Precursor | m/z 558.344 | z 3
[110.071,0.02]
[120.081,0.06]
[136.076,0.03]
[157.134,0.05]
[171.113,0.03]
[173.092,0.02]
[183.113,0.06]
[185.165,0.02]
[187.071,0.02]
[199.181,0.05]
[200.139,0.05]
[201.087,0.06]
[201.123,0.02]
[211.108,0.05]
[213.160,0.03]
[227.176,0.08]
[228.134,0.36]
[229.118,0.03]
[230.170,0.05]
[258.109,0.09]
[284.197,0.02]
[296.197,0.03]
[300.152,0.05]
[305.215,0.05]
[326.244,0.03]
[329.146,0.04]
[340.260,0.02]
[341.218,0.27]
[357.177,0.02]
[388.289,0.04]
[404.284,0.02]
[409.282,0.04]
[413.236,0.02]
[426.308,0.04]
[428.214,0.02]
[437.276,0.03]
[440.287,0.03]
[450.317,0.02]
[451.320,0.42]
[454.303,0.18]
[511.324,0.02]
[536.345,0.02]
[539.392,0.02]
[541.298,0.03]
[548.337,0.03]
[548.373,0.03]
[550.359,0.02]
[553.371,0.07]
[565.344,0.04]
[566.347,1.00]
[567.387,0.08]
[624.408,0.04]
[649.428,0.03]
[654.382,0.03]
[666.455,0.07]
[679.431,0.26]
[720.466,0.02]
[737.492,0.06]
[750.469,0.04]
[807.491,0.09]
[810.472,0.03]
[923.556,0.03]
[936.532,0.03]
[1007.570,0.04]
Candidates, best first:
#1 LNIIIVAEGAIDK(+304.21) (confidence 99%)
Formula: C70[13C]7H134N16[15N]2O22 | Theoretical neutral mass: 1672.0096 Da | Intensity explained: 83% | Organism: Rattus norvegicus
Peak assignments:
m/z 171.113: internal-VA
m/z 173.092: internal-AE-CO
m/z 185.165: internal-IV-CO
m/z 187.071: internal-EG
m/z 199.181: internal-II-CO
m/z 200.139: a2
m/z 201.087: internal-AE
m/z 201.123: internal-ID-CO
m/z 211.108: b2-NH3
m/z 213.160: internal-IV
m/z 227.176: internal-II
m/z 228.134: b2
m/z 229.118: internal-ID
m/z 258.109: internal-AEG
m/z 284.197: internal-IVA
m/z 305.215: cleaved tag
m/z 326.244: internal-IIV
m/z 329.146: internal-AEGA
m/z 340.260: internal-III
m/z 341.218: b3
m/z 357.177: internal-VAEG
m/z 413.236: internal-IVAE
m/z 426.308: a4
m/z 437.276: b4-NH3
m/z 451.320: y1
m/z 454.303: b4
m/z 539.392: a5
m/z 548.337: y2-H2O
m/z 550.359: b5-NH3
m/z 566.347: y2
m/z 567.387: b5
m/z 649.428: b6-NH3
m/z 666.455: b6
m/z 679.431: y3
m/z 720.466: b7-NH3
m/z 737.492: b7
m/z 750.469: y4
m/z 807.491: y5
m/z 923.556: b9
m/z 936.532: y6
m/z 1007.570: y7

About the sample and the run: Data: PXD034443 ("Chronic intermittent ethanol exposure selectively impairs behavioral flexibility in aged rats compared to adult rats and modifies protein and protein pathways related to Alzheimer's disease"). Sample: Rattus norvegicus. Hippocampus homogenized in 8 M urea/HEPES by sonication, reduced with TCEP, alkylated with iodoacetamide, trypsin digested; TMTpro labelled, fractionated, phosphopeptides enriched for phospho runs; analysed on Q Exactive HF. The sample: material: hippocampus; time: young adult (8 weeks old at start); tmt mix: ethanol gavage and water gavage rats; fraction: 2. The enzyme used for digestion was trypsin. Acquired on Q Exactive HF.